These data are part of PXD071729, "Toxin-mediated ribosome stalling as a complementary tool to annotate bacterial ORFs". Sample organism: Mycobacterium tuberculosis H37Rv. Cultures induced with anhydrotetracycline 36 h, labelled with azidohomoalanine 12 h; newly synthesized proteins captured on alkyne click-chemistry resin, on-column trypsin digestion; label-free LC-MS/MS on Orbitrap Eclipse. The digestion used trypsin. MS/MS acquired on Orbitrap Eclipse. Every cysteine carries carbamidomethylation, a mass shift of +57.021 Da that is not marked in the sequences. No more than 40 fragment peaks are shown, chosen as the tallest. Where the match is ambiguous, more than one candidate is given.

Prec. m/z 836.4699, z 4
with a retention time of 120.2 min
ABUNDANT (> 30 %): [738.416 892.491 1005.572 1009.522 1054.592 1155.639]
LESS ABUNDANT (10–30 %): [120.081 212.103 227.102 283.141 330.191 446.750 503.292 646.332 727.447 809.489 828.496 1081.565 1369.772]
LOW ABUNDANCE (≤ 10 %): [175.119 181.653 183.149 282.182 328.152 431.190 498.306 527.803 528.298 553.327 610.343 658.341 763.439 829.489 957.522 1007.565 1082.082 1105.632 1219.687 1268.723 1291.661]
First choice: LLRDPPAELVGGVVDTDLLTLTPETPLAAVTR, probability 0.90
Chemical formula: C149H252N38O48 | Cleavages seen: 10 of 31 | Source protein: Conserved protein (Rv1232c, O86315) | Position in protein: 347-378 | Order taken from the database: L1-D4, P5-E8, V10-L19, P23-E24, P26-T31
Labelled peaks:
y10 1054.592
b8 892.491
y11 1155.639
b9 1005.572
y7 727.447
b9(2+) 503.292
b8(2+) 446.750
y8 828.496
y13 1369.772
int. PE 227.102
b4 498.306
y12 1268.723
y1 175.119
y10(2+) 527.803
int. PLA 282.182
int. TPE 328.152